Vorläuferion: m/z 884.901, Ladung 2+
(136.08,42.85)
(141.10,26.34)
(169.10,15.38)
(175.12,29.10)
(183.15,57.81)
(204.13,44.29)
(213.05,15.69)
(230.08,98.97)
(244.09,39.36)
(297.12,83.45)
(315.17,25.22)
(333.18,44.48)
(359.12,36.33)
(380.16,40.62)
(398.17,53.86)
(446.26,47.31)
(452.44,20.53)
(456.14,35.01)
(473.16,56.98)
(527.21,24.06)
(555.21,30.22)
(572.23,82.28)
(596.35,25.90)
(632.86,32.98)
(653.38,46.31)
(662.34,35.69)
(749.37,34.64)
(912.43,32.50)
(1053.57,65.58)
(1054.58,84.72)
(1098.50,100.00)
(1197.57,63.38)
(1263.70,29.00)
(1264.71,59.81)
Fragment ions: 136.08 imm Y, 213.05 b2-17, 230.08 b2, 244.09 NE internal, 315.17 y2-18, 333.18 y2, 359.12 b3, 446.26 y3, 456.14 b4-17, 473.16 b4, 555.21 b5-17, 572.23 b5, 662.34 y5, 749.37 y6, 912.43 y7, 1098.50 y9, 1197.57 y10
Suggested sequence: DNENVVGEYSSELE(cam)K
Certainty: 65%
Other possibilities: DNENVVGEYSSELEK(cam) (confidence 10%)
Positional isomers that this scan does not fully resolve.
Precursor neutral mass: 1767.787 Da

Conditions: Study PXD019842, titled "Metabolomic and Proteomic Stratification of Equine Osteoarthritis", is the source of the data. The sample was obtained from Equus caballus. Sample details: material: synovial fluid; extract: ProteoMiner depleted. Proteins were cut into peptides with trypsin. The experiment used Q Exactive as its mass spectrometer.